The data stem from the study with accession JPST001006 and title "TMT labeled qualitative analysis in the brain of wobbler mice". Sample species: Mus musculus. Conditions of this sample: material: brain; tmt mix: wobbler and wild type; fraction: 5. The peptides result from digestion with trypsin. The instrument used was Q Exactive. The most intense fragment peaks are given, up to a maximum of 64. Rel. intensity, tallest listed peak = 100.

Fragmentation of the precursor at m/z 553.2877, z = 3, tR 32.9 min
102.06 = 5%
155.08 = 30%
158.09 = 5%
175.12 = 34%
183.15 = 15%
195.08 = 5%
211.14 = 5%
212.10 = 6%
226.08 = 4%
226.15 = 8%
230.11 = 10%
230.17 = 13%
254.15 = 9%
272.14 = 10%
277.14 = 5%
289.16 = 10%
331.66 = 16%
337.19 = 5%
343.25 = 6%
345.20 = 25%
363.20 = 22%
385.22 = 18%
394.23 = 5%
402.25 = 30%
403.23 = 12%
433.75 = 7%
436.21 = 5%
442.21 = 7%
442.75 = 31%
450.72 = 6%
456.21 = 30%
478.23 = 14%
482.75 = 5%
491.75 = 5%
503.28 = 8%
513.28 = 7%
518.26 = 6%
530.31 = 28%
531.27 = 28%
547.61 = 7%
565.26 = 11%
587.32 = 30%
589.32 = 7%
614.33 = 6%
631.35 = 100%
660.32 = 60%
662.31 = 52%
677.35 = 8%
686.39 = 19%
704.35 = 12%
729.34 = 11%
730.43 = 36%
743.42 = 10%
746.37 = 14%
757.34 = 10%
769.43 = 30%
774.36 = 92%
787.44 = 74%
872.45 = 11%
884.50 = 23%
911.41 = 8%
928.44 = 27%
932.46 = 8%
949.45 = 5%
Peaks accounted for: 631.35 is y5, 774.36 is b4, 787.44 is y7, 660.32 is b3, 730.43 is y6, 175.12 is y1, 442.75 is y8 2+, 155.08 is int PG, 402.25 is y3, 769.43 is y7-H2O, 531.27 is b2, 530.31 is y4, 928.44 is b6, 345.20 is b1, 884.50 is y8, 385.22 is y3-NH3, 746.37 is a4, 230.17 is tag ion, 289.16 is y2, 757.34 is b4-NH3, 230.11 is int TQ, 272.14 is y2-NH3, 254.15 is int PGV, 911.41 is b6-NH3, 503.28 is a2, 547.61 is prec-NH3 3+, 513.28 is y4-NH3, 433.75 is y8-H2O 2+, 212.10 is int NP, 614.33 is y5-NH3, 102.06 is immonium E, 394.23 is y7 2+, 158.09 is y1-NH3
Putative peptide: [+229.1629]-DWENPGVTQLNR 99%
Molecular formula: C69[13C]4H113N20[15N]O23
Monoisotopic mass: 1656.8423 Da
Precursor mass error: -0.6 ppm
Share of listed intensity explained: 69%
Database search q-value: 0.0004
Protein match: Beta-galactosidase (lacZ, P00722)
Location: 16-27
Species: Escherichia coli
Measured neutral mass: 1656.841 Da
Another precursor seems to contribute: [+229.1629]-LMDDLDR (2+), giving 403.23 is y3, 518.26 is y4, 589.32 is b3, 704.35 is b4, 932.46 is b6